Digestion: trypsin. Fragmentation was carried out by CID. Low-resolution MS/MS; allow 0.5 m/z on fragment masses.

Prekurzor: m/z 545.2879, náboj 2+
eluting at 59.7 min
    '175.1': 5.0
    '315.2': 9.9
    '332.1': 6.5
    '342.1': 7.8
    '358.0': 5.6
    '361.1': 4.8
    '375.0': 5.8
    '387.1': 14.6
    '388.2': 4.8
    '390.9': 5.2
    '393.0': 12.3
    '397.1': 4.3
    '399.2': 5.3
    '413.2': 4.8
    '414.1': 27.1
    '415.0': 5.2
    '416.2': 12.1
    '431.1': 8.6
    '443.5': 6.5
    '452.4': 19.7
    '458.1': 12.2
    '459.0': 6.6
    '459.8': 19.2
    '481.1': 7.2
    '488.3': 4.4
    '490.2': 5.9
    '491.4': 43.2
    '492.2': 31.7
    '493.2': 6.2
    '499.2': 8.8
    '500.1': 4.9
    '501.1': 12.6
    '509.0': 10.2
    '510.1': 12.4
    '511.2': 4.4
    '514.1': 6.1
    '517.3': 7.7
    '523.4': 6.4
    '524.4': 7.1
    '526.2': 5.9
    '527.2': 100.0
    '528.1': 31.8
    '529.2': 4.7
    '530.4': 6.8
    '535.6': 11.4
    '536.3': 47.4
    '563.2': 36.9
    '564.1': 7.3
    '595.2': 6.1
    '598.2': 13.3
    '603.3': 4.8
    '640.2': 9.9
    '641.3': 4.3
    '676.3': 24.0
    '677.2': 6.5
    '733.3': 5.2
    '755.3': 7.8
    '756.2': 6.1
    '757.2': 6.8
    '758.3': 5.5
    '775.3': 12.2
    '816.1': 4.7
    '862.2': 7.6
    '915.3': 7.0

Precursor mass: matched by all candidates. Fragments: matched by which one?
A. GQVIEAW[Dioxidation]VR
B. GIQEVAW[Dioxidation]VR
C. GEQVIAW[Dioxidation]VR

(C)

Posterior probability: 90%
Fragment matches: 175.1 = y1 +R, 563.2 = y4 +AW[Dioxidation]V, 676.3 = y5 +I, 775.3 = y6 +V, 452.4 = y7(2+) +Q, 315.2 = b3 +GEQ, 414.1 = b4 +V, 527.2 = b5 +I, 598.2 = b6 +A, 915.3 = b8 +W[Dioxidation]V, 397.1 = b4-NH3, 510.1 = b5-NH3, 499.2 = a5, 536.3 = p-H2O(2+), 415.0 = b4 isotope, 511.2 = b5-NH3 isotope, 528.1 = b5 isotope, 564.1 = y4 isotope, 677.2 = y5 isotope